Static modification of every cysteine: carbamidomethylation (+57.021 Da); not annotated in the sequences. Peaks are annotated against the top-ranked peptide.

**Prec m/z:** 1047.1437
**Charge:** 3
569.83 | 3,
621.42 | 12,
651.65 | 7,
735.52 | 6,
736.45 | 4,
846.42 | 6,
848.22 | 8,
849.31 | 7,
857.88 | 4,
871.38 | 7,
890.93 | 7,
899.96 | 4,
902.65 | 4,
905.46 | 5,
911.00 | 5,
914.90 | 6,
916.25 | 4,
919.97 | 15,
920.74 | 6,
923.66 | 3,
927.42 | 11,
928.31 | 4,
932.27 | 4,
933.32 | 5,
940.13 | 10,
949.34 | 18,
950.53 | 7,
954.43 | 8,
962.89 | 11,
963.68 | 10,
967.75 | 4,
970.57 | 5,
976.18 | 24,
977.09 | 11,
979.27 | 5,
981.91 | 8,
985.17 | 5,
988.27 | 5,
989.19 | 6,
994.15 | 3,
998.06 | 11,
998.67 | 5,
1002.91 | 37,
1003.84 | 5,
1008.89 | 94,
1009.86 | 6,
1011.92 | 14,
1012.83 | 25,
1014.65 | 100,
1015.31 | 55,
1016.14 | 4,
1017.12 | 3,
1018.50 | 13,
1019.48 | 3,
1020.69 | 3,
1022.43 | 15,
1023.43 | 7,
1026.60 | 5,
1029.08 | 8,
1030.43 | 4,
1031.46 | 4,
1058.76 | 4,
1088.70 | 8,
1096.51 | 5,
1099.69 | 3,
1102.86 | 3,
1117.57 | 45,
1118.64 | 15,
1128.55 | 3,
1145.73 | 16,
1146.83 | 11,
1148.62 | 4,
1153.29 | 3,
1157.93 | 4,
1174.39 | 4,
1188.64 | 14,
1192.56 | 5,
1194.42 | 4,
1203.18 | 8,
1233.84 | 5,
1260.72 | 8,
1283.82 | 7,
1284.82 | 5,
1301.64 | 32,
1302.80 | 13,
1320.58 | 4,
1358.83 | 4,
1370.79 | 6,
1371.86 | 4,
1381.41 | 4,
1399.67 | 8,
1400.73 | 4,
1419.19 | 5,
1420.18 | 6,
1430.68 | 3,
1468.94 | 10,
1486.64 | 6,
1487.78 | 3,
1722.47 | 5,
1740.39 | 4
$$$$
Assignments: 1014.65 precursor-98(3+) | 1117.57 b10 | 1002.91 y21-18(2+) | 1301.64 b12 | 1012.83 y22-98(2+) | 949.34 b19-98(2+) or y10 | 1145.73 y12 | 919.97 y19(2+) | 1118.64 b10 13C | 1188.64 b11 | 1011.92 y21(2+) | 1018.50 b9 | 1302.80 b12 13C | 621.42 y7 | 927.42 y20-98(2+) | 998.06 b19(2+) | 1146.83 y12 13C | 1468.94 b29(2+) | 954.43 b18(2+) | 1203.18 b23(2+) | 846.42 b7 | 1486.64 y15 | 905.46 b18-98(2+) | 1419.19 b28(2+) | 1358.83 b13 | 1019.48 b9 13C | 1487.78 y15 13C
Candidates, best first:
#1 KKDEEDTTAVAIGGS[+79.9663]AS[+79.9663]SSPVTLNGGGFVGK (prob. 30%)
#2 KKDEEDTTAVAIGGS[+79.9663]ASS[+79.9663]SPVTLNGGGFVGK (prob. 25%)
#3 KKDEEDTTAVAIGGS[+79.9663]ASSS[+79.9663]PVTLNGGGFVGK (prob. 20%)
#4 KKDEEDTTAVAIGGSAS[+79.9663]S[+79.9663]SPVTLNGGGFVGK (prob. 10%)
Too few site-determining ions to place the modification firmly.
Protein match: Serine/threonine-protein kinase 52 (CBC2, Q9FGB1) | Position in protein: 38-68 | Protein's organism: Arabidopsis thaliana

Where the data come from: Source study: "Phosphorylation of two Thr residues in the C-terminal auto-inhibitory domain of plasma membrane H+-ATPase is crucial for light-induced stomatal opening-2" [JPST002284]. In terms of species, the sample is from Arabidopsis thaliana. Sample details: material: guard cell protoplasts; extract: phosphopeptide enrichment (HAMMOC titania). enzyme=trypsin. The measurements were made on LTQ Orbitrap. The fragment scans are low resolution (about ±0.5 m/z).